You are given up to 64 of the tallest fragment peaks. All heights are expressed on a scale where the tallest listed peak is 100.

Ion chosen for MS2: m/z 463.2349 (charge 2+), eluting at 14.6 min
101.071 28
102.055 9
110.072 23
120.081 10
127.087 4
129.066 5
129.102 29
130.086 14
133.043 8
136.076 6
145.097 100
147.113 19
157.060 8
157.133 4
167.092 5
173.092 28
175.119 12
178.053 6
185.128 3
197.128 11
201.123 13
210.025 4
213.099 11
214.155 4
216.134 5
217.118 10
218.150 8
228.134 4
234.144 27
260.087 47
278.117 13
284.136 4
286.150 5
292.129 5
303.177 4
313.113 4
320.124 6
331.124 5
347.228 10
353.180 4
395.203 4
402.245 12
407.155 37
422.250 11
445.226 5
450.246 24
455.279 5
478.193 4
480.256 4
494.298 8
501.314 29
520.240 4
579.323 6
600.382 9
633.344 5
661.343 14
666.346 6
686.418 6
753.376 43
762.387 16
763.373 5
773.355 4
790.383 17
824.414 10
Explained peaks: imm(F) (120.081); y1-H2O (129.102); y1-NH3 (130.086); a2 (145.097); y1 (147.113); b2 (173.092); y2-H2O (216.134); y2-NH3 (217.118); y2 (234.144); internal ASD(+57.02)-H2O (313.113); internal ASD(+57.02) (331.124); y3 (347.228); internal SD(+57.02)F (407.155); internal ASD(+57.02)F (478.193); y4 (494.298); internal SD(+57.02)FI (520.240); y5 (666.346); y6 (753.376); y7 (824.414)
Proposed sequence: TASD(+57.02)FISK
Chance of being right: 0.90
Modifications: carbamidomethylation on D4
Elemental formula: C40H64N10O15
Theoretical neutral mass: 924.4553 Da
Precursor error: -0.0 ppm
Matched intensity: 46%
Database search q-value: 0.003
Observed mass: 924.455 Da

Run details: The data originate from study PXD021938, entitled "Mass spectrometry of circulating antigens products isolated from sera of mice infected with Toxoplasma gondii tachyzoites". The study looks for circulating Toxoplasma gondii antigens in the serum of mice with acute infection with the virulent RH strain. Serum taken 60 h after challenge was immunoprecipitated with anti-excretory-secretory antigen serum and the pulled-down proteins were identified by LC-MS/MS. The single run holds this one pull-down. Recorded for this sample: organism: Mus musculus infected with Toxoplasma gondii; material: serum; treatment: infection with T. gondii RH tachyzoites; time: 60 h post-infection; extract: immunoprecipitation with anti-ESA mouse serum, SDS-PAGE. Enzyme used for proteolysis: trypsin. Measurements were performed with Q Exactive HF as the instrument.